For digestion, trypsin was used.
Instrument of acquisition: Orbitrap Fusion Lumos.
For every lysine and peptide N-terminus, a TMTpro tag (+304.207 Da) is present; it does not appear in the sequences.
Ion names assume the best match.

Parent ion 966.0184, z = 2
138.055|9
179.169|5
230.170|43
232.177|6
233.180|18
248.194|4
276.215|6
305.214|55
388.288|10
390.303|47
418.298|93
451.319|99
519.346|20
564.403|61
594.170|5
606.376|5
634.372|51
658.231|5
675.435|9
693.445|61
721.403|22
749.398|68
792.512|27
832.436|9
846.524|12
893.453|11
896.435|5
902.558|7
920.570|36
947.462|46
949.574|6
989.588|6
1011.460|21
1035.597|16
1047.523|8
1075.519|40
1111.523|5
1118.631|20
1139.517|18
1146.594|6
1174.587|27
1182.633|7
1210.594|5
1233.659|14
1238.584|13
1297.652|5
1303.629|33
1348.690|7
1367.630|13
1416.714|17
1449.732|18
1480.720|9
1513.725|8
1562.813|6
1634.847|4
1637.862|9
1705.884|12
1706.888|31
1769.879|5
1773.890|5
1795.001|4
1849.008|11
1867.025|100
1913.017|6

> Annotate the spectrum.
ion	m/z
y1	451.319
y2	564.403
y3	693.445
y4	792.512
y5	920.570
y6	1035.597
y7	1182.633
y8	1297.652
y10	1513.725
b1	418.298
b2	519.346
b3	634.372
b4	749.398
b5	896.435
b6	1011.460
b7	1139.517
b8	1238.584
b9	1367.630
b10	1480.720
y3-H2O	675.435
y5-H2O	902.558
y7-CH4SO	1118.631
y8-CH4SO	1233.659
y9-CH4SO	1348.690
y10-CH4SO	1449.732
b5-CH4SO	832.436
b6-CH4SO	947.462
b7-CH4SO	1075.519
b8-CH4SO	1174.587
b9-CH4SO	1303.629
b10-CH4SO	1416.714
a1	390.303
a3	606.376
a4	721.403
a7	1111.523
a8	1210.594
tag ion	305.214

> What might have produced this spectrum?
{"ITDDM(ox)DQVELK": "99%"}

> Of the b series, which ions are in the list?
b1, b2, b3, b4, b5, b6, b7, b8, b9 and b10.

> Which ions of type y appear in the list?
y1, y2, y3, y4, y5, y6, y7, y8 and y10.

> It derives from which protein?
DnaJ homolog subfamily A member 4 (Dnaja4, Q9JMC3), residues 355 to 365.

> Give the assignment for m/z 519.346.
The peak at m/z 519.346 is b2: the first 2 residues (IT), charge 1+.